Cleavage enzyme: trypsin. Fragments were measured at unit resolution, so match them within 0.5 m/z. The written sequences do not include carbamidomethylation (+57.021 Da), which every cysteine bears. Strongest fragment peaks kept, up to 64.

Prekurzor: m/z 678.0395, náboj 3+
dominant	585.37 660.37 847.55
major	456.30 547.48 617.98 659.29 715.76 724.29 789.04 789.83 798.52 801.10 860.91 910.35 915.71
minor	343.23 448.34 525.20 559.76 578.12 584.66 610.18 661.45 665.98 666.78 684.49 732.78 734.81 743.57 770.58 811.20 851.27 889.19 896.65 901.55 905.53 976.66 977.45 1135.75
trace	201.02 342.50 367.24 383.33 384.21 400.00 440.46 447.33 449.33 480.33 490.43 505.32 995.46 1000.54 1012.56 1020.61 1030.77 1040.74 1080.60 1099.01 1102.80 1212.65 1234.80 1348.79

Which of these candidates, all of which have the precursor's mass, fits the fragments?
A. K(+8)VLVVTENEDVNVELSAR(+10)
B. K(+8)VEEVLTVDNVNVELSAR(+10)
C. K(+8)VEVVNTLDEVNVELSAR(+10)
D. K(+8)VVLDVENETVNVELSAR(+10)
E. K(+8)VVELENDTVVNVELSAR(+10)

A = K(+8)VLVVTENEDVNVELSAR(+10).

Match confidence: 0.99
Fragment ions: [(343.23, "y3"), (400.00, "y7 2+"), (448.34, "b4"), (456.30, "y4"), (547.48, "b5"), (585.37, "y5"), (617.98, "b11 2+"), (665.98, "b12-H2O 2+"), (684.49, "y6"), (724.29, "b13 2+"), (743.57, "y13 2+"), (789.04, "b14 2+"), (798.52, "y7"), (889.19, "b16 2+"), (915.71, "b17-H2O 2+"), (1012.56, "y9"), (1020.61, "b9"), (1135.75, "b10"), (1234.80, "b11"), (1348.79, "b12")]